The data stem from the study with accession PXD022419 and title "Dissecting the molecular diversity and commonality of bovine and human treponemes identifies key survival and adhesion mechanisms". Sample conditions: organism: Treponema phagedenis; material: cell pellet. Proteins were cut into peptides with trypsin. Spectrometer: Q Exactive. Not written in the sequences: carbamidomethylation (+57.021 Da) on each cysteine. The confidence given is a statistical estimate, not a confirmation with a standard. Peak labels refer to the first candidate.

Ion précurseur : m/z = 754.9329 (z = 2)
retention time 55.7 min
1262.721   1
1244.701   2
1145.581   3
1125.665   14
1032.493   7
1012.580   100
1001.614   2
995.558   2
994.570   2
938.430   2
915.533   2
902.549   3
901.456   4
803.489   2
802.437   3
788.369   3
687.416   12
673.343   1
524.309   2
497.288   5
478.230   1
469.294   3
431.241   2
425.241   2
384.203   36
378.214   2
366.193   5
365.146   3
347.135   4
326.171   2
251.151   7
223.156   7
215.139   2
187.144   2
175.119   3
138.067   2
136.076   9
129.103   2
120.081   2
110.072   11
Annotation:
y1	175.119
y6	687.416
y7	802.437
y8	915.533
y9	1012.580
y10	1125.665
y11	1262.721
b3	384.203
b4	497.288
y9-H2O	994.570
y9-NH3	995.558
b3-H2O	366.193
a4	469.294
internal-HL-CO	223.156
internal-HL	251.151
internal-PID	326.171
internal-PIDV	425.241
internal-PIDVV	524.309
immonium H	110.072
immonium F	120.081
Proposed sequence: FVHLPIDVVVSQR (confident)
Mods: none | Molecular formula: C70H113N19O18 | Mass error: +0.1 ppm | Protein match: ATP-dependent 6-phosphofructokinase (pfkA, A0A0B7GZR3) | Position in protein: 404-416 | Neutral mass: 1507.851 Da | Order not shown by the fragments: F1-V2, V8-Q12